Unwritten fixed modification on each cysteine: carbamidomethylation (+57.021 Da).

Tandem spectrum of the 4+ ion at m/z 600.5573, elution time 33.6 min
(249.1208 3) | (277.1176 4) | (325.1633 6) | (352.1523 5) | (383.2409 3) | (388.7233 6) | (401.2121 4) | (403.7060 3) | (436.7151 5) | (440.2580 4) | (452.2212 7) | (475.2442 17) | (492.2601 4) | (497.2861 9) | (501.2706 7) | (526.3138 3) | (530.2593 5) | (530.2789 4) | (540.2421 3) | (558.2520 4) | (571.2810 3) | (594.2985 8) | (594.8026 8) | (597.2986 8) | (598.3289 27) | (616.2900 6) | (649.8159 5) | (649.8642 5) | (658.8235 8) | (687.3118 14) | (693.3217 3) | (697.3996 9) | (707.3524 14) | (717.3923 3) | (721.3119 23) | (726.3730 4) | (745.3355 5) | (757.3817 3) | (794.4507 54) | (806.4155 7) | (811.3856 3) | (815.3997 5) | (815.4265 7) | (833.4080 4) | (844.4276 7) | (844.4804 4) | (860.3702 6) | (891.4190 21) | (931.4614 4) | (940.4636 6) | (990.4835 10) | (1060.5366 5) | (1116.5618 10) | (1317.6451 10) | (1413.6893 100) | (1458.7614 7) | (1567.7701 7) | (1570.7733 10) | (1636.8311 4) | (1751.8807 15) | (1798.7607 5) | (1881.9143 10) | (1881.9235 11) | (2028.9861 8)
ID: GTIVFEDEDGSKVEVPVTGGHVK
How sure: 0.90
Monoisotopic mass: 2398.2016 Da
Error: -0.6 ppm
Matched intensity: 26%
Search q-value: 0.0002
Protein: Lysine--tRNA ligase (lysS, B8GXH3)
Location: 239-261
Organism: Caulobacter vibrioides
Order taken from the database: G1-V4, E6-E8, D9-V15, H21-K23
Peak identities:
y3	383.2409
y4	440.2580
y5	497.2861
y6	598.3289
y7	697.3996
y8	794.4507
y18	1881.9143
y19	2028.9861
b8	891.4190
y8-H2O^2+	388.7233
b14-NH3^2+	745.3355
Probably co-isolated: KDQADYIGVPEAGPFKPDHYR [z=4] - y3 475.2442, b5 558.2520, b6 721.3119, b9 990.4835, y9 1116.5618, y12 1413.6893

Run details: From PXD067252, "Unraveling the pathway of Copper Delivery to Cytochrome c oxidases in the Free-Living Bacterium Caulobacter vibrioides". The sample was sourced from Caulobacter vibrioides NA1000. Proteins were cut into peptides with trypsin. Source instrument: timsTOF Pro.